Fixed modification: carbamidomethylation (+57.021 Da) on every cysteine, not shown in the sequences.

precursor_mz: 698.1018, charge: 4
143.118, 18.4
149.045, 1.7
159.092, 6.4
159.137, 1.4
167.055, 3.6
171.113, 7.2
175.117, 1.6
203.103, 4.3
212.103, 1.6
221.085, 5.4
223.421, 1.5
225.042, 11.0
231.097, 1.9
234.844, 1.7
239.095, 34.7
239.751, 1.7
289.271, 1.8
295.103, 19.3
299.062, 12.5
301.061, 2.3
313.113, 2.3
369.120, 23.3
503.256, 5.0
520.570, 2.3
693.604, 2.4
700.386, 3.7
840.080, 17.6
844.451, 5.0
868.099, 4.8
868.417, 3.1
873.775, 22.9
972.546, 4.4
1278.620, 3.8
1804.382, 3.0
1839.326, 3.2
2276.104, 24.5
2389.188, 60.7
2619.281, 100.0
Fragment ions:
y1	175.117
y4	503.256
y7	844.451
y8	972.546
y19	2276.104
y20	2389.188
y21 3+	840.080
y22	2619.281
b2	171.113
a2	143.118
parent-H2O 4+	693.604
int TE-CO	203.103
int TE	231.097
immonium W	159.092
Best match: AVTELGRPDAEYWNSQKDILEQAR
Estimated probability: 0.90
Theoretical neutral mass: 2788.3780 Da
Mass error: +0.0 ppm
Intensity explained: 60%
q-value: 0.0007
From protein: HLA class II histocompatibility antigen, DRB1 beta chain (HLA-DRB1, P01911)
Residues: 78-101
Taxon: Homo sapiens
Precursor neutral mass: 2788.378 Da
Residues whose order the peaks leave open: A1-V2, G6-Q16, D18-L20, E21-A23

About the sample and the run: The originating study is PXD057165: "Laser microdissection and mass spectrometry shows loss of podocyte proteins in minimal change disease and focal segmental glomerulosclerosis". The sample derives from Homo sapiens. Observational proteomic study comparing podocyte proteins in laser-microdissected glomeruli from kidney biopsies of adults with minimal change disease and primary focal segmental glomerulosclerosis against membranous nephropathy (proteinuric control) and time-zero kidney transplant biopsies (nonproteinuric control). Each case was processed and analysed separately by label-free LC-MS/MS. Sample details: material: kidney glomeruli (laser-microdissected, FFPE biopsy); clinical group: primary focal segmental glomerulosclerosis. Digestion was done with trypsin. The instrument used was Q Exactive.